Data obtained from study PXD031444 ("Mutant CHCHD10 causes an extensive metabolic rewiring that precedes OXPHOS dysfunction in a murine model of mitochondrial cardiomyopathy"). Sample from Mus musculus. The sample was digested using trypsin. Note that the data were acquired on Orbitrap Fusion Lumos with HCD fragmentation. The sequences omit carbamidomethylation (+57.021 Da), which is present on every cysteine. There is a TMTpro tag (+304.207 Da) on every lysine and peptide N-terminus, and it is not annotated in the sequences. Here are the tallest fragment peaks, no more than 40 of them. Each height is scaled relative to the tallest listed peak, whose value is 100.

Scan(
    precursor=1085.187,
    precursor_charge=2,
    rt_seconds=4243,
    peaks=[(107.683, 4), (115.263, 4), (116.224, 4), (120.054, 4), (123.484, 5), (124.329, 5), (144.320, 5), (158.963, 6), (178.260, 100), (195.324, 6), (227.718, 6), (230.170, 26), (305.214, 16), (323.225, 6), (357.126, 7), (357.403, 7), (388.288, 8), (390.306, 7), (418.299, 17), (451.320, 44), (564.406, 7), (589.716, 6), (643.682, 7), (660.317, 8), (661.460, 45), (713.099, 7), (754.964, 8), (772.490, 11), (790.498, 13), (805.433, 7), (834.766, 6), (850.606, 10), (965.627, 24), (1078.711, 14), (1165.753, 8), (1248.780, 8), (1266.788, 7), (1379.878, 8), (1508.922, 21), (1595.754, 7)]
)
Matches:
  IKDLSTIEPLK	0.70
  LKDISTLEPLK	0.25
Neutral mass: 2168.359 Da
Marked peaks for the leading candidate: 661.460 is y3 | 451.320 is y1 | 965.627 is b3 | 1508.922 is b8 | 418.299 is b1 | 305.214 is whole tag | 1078.711 is b4 | 790.498 is y4 | 772.490 is y4-H2O | 850.606 is b2 | 1248.780 is b6-H2O | 754.964 is b8²⁺ | 1165.753 is b5 | 1379.878 is b7 | 564.406 is y2 | 1266.788 is b6 | 390.306 is a1